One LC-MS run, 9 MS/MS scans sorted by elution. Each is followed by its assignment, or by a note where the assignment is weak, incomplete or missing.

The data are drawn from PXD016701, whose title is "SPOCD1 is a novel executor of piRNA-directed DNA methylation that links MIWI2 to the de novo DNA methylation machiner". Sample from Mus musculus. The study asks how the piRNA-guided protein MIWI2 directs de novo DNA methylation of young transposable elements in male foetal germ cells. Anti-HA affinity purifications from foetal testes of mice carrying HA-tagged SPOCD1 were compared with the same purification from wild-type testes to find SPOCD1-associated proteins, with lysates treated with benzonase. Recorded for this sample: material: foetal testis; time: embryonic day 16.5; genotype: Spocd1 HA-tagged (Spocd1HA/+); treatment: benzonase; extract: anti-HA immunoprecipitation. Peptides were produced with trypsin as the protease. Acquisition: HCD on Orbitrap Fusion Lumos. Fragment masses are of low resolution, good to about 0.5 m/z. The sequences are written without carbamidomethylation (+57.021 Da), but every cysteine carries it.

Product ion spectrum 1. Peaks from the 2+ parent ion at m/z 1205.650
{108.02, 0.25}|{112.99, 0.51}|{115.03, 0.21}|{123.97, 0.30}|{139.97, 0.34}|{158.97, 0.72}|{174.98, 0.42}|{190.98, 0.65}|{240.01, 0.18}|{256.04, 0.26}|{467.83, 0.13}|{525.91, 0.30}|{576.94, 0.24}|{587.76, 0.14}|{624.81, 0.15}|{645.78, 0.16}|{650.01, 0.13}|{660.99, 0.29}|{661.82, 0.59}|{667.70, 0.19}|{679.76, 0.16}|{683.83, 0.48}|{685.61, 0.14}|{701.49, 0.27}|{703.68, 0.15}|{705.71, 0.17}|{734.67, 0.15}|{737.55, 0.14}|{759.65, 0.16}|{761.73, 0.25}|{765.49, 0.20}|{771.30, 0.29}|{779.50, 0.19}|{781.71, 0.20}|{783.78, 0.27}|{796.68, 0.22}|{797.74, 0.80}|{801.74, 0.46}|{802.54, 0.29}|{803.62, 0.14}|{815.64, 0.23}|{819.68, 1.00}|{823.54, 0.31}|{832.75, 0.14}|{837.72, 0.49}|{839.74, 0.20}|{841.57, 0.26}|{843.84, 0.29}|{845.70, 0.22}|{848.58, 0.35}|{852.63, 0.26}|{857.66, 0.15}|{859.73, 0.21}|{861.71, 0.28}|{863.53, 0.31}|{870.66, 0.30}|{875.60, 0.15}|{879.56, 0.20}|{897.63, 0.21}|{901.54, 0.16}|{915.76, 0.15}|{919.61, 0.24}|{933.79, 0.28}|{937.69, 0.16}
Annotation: no assignments
Best hit: no confident match

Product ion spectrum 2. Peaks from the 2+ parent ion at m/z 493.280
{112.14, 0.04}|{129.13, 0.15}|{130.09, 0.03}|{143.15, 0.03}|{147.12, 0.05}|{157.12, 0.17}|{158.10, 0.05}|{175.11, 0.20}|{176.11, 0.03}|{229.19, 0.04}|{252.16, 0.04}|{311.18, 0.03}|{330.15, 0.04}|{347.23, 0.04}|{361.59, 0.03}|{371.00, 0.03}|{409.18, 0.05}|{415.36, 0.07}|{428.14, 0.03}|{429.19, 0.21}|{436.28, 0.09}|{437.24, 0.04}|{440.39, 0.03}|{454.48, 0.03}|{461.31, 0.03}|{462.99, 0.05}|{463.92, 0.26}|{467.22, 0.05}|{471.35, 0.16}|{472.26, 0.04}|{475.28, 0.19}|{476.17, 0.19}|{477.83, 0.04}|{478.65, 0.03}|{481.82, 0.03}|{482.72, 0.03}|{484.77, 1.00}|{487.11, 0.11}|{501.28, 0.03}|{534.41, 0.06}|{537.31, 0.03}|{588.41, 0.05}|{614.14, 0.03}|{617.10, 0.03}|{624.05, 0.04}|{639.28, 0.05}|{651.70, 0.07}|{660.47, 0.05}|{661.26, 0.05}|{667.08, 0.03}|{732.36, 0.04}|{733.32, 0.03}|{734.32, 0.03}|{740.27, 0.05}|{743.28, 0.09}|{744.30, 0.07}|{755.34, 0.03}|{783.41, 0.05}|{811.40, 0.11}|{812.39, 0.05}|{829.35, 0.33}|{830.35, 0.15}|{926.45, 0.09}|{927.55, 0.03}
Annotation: 175.11 y1 +R | 347.23 y3 +TA | 732.36 y8 | 829.35 y9 +P | 467.22 b5 | 639.28 b7 +TA | 740.27 b8 +T | 811.40 b9 +A | 157.12 y1-H2O | 330.15 y3-NH3 | 501.28 y5-H2O | 129.13 a1 | 830.35 y9 iso1
Best hit: RPAAATATAR (confidence 90%)

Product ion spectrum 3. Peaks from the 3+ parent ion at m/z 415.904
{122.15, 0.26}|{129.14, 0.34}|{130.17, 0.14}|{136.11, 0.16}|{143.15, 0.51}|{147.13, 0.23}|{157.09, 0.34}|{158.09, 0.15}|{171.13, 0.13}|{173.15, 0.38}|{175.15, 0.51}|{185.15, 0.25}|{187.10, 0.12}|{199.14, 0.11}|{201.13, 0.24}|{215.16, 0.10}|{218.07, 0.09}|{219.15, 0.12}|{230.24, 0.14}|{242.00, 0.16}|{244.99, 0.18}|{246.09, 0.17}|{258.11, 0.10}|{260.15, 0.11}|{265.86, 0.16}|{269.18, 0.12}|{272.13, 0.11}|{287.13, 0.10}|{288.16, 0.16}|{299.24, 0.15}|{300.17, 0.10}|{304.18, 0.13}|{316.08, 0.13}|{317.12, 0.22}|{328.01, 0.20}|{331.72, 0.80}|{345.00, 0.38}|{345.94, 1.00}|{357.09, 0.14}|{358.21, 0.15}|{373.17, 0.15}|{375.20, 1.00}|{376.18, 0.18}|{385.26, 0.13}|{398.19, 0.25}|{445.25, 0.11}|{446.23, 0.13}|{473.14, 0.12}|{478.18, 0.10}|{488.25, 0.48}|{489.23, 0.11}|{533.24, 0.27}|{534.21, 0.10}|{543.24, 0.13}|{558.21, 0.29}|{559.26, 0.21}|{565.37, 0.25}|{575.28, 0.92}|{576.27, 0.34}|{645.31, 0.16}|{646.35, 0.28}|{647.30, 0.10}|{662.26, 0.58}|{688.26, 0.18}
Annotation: 175.15 y1 +R | 304.18 y2 +E | 375.20 y3 +A | 488.25 y4 +I | 575.28 y5 +S | 288.16 y5++ | 345.00 y6++ +L | 157.09 y1-H2O | 287.13 y2-NH3 | 376.18 y3 iso1 | 489.23 y4 iso1 | 576.27 y5 iso1
Best hit: LKNMALSIAER (confidence 95%)

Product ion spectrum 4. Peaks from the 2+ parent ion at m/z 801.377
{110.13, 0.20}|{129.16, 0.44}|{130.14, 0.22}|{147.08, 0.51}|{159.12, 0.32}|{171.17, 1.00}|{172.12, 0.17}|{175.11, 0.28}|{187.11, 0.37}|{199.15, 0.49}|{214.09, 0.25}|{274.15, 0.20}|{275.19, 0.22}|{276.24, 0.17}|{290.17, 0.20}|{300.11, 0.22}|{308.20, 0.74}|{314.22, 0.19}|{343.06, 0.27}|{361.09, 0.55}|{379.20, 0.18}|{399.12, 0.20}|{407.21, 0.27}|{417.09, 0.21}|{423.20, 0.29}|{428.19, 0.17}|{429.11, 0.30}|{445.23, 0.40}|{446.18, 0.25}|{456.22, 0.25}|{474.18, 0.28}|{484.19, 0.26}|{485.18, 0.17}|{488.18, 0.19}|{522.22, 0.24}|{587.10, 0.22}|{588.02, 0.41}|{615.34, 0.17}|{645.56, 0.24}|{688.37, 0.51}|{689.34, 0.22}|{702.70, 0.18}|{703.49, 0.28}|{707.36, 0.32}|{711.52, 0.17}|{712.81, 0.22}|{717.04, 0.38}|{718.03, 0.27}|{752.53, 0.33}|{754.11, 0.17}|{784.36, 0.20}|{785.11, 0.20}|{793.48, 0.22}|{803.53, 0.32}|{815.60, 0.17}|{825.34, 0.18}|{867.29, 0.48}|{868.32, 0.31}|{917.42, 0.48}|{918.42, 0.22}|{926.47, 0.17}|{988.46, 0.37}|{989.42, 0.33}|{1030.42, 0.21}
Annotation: no assignments
Best hit: unknown

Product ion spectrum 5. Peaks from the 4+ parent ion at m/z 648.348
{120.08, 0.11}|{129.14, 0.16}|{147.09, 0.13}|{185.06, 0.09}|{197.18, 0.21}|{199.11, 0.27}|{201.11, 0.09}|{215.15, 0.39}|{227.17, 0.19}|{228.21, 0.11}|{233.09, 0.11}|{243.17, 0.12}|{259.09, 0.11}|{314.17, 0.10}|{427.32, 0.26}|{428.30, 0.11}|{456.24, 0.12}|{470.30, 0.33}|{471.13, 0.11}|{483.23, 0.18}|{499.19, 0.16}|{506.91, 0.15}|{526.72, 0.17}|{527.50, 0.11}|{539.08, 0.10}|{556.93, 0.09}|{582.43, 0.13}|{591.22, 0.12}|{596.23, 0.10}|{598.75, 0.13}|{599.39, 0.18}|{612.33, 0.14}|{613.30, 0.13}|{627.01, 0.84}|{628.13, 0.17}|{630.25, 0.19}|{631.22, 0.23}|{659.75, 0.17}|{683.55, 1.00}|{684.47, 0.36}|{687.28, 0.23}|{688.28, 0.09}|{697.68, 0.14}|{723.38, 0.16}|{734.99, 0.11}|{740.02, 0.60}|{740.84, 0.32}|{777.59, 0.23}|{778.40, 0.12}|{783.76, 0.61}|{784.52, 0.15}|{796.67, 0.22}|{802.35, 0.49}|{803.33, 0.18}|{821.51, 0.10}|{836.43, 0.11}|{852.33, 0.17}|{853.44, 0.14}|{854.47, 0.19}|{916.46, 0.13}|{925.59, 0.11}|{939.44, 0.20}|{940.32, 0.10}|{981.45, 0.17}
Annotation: no assignments
Best hit: none found

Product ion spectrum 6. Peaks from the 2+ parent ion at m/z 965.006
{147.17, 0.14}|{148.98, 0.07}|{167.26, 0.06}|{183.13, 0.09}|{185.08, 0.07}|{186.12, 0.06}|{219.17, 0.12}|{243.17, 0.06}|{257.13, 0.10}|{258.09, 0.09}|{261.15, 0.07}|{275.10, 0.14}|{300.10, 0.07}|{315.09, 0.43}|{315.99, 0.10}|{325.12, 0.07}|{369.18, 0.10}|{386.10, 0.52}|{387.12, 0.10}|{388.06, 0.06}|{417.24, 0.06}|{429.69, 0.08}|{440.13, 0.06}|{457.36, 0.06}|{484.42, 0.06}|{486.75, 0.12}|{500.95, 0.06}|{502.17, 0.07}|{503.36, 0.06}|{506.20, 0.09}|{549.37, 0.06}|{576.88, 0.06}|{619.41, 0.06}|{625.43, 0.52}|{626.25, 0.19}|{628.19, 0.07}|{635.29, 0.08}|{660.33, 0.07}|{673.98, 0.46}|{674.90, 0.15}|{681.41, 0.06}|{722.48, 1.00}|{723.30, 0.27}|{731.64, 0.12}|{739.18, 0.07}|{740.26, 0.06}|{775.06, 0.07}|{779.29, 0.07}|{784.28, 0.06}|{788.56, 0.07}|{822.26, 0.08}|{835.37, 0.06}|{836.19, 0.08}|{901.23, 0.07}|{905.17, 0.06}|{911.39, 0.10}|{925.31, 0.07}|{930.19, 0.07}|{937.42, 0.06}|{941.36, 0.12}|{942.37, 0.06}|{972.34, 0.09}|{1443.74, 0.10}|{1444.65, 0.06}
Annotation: no assignments
Best hit: no reliable match

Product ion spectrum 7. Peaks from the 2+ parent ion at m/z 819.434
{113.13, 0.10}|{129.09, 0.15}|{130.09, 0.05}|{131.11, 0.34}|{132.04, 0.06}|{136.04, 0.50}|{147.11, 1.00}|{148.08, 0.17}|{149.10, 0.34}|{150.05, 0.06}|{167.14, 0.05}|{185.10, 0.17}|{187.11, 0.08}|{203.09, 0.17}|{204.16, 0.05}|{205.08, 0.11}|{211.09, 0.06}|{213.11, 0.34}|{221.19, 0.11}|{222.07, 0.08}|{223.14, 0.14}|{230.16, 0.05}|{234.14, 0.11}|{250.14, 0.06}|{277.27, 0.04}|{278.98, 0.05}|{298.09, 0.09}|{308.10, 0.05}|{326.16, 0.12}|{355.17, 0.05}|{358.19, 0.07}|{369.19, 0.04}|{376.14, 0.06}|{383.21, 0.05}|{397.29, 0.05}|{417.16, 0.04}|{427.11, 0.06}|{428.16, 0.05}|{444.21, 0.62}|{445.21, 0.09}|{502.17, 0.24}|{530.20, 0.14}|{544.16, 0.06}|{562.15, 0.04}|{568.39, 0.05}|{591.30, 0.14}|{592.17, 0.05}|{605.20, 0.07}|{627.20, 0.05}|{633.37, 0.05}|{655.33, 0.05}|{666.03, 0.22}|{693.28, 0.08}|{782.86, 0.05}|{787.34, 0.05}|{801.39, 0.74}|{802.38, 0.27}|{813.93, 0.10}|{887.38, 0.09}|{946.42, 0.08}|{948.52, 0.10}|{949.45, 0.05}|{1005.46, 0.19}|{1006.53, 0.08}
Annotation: 147.11 y1 +K | 234.14 y2 +S | 444.21 y4 +PL | 591.30 y5 +F | 801.39 y7 +PL | 948.52 y8 +F | 1005.46 y9 +G | 666.03 y12++ +PDI | 308.10 b3 +SGY | 633.37 b6 +PDI | 129.09 y1-H2O | 427.11 y4-NH3 | 502.17 b5-H2O | 605.20 a6 | 136.04 immonium Y | 445.21 y4 iso1 | 592.17 y5 iso1 | 802.38 y7 iso1 | 949.45 y8 iso1 | 1006.53 y9 iso1
Best hit: SGYPDIGFPLFPLSK (confidence 95%)

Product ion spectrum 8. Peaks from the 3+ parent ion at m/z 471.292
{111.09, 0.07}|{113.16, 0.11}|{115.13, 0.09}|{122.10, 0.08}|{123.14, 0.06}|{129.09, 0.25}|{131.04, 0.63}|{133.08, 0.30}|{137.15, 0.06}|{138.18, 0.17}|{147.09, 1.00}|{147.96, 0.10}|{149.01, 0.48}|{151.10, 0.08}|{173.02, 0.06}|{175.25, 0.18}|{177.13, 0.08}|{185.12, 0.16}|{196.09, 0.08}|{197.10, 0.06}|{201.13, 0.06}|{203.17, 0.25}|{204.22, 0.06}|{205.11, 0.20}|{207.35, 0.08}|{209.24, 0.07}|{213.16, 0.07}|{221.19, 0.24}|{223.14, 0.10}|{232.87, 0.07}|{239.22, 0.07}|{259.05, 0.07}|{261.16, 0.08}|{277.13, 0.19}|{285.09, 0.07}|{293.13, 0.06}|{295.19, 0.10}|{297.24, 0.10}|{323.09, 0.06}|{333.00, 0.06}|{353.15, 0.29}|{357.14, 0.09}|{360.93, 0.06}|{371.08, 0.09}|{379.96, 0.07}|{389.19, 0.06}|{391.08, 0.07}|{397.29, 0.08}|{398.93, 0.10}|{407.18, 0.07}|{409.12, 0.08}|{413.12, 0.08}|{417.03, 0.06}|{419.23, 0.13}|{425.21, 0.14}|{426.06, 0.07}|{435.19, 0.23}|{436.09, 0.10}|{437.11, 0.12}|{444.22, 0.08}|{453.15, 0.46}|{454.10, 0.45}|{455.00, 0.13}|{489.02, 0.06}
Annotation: no assignments
Best hit: no peptide assigned

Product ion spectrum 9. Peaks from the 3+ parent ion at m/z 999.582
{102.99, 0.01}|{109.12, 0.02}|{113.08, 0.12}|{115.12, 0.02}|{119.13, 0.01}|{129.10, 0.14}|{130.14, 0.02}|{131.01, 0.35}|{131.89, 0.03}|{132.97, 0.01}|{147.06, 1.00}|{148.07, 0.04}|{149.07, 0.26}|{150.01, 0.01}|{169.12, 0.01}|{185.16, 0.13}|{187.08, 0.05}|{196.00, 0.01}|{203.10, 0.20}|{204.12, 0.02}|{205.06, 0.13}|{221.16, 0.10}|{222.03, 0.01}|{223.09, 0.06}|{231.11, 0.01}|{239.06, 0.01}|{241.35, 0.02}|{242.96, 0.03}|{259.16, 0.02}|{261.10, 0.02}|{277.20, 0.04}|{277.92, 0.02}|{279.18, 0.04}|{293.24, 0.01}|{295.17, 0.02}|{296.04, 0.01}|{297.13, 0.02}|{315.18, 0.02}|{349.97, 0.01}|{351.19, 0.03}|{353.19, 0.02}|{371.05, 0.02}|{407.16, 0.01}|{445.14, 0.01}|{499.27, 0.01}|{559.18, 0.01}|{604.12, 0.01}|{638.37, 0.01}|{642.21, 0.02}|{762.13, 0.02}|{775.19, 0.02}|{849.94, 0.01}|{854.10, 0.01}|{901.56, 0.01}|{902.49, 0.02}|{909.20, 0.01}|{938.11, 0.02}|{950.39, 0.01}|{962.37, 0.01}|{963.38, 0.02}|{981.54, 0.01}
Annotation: no assignments
Best hit: unassigned